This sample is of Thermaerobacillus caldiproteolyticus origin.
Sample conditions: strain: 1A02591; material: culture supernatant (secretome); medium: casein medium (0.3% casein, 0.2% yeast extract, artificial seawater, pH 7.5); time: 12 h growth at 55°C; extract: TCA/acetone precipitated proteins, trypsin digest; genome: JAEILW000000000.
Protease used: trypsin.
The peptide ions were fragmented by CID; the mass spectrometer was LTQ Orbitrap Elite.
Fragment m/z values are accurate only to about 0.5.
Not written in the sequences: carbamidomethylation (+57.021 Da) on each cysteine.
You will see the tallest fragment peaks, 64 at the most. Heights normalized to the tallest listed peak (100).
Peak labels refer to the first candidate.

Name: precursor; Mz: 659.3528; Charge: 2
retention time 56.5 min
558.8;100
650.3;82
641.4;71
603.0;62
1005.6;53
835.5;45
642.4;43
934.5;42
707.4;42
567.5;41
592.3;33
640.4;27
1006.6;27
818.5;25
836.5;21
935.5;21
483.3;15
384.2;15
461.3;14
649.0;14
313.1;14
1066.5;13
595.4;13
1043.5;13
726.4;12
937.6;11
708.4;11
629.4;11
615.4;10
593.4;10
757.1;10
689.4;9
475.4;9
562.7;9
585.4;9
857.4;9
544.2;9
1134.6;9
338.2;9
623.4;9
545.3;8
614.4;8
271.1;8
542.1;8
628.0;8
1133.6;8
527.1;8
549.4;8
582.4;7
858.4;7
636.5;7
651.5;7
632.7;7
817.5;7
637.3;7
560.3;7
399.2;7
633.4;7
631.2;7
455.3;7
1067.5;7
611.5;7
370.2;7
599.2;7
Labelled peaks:
650.3  prec-H2O^2
603.0  y10^2
1005.6  y8
835.5  y6
934.5  y7
707.4  y5
567.5  y9^2
592.3  y4
1006.6  y8+i
836.5  y6+i
935.5  y7+i
483.3  b5
384.2  b4
461.3  y3
313.1  b3
1043.5  b9
726.4  b7
857.4  b8
1133.6  y9
817.5  y6-H2O
455.3  a5
611.5  b6
Candidate: IAQAVQDMWKK (confident, 99%)
Mods: none; Formula: C59H96N16O16S; Matched intensity: 50%; Cleavages seen: 9 of 10; Source protein: Oligopeptide transport system substrate-binding protein (HNR31_001697, A0A7W0BXU7); Species: Thermaerobacillus caldiproteolyticus; Measured neutral mass: 1316.691 Da; Stretches of unproven order: none